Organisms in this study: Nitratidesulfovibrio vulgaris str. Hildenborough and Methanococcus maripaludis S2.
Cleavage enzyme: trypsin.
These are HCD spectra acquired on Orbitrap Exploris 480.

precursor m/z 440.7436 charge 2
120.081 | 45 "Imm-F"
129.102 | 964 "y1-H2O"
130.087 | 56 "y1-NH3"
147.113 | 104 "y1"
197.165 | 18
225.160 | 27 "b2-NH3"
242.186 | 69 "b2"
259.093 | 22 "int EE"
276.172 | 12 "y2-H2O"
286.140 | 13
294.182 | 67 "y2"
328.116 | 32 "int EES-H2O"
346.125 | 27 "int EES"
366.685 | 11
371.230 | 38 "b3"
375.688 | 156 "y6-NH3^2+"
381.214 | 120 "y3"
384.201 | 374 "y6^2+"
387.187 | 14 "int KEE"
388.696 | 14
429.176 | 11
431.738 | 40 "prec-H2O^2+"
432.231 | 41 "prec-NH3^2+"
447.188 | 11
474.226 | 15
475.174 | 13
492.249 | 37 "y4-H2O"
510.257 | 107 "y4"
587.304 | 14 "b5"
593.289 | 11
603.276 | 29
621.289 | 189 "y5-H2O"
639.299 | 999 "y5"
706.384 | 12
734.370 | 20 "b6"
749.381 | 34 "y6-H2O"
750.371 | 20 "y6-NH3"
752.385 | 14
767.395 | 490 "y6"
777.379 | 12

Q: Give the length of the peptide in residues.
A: Peptide length = 7 residues.

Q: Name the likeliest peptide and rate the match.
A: LKEESFK
Match confidence: secure, 99%